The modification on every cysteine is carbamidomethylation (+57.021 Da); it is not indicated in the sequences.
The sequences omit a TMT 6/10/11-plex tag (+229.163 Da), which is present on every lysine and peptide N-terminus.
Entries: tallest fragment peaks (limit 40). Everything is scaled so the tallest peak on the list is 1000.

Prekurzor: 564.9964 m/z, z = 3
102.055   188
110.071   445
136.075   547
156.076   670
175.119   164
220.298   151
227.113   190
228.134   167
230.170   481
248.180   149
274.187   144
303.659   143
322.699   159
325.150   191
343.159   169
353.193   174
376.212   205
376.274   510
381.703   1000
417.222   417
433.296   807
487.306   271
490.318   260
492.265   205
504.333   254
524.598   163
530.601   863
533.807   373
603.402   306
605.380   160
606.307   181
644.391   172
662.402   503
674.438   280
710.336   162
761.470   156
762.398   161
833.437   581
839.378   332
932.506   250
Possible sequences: {"TGAM(ox)VGAVVGTAGK": "99%"}
Backbone bonds with an ion: 9 of 13 | Protein match: UPF0173 metal-dependent hydrolase E8L03_19450 (E8L03_19450, A0ABX6NJV4) | Organism: Oceanidesulfovibrio marinus | Measured neutral mass: 1691.967 Da | Stretches of unproven order: T1-M4, V5-G6
Interpreted peaks:
y1: 376.274
y2: 433.296
y3: 504.333
y4: 605.380
y5: 662.402
y6: 761.470
b4: 606.307
b6: 762.398
b7: 833.437
b8: 932.506
y3-NH3: 487.306
y5-H2O: 644.391
y5-H2O++: 322.699
internal VGA: 228.134
whole tag: 230.170

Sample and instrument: Organism of origin: Oceanidesulfovibrio marinus. Recorded for this sample: run type: fraction series; strain: CS1; material: cells. Digested with trypsin. Fragmentation was carried out by HCD, with Q Exactive Plus as the instrument.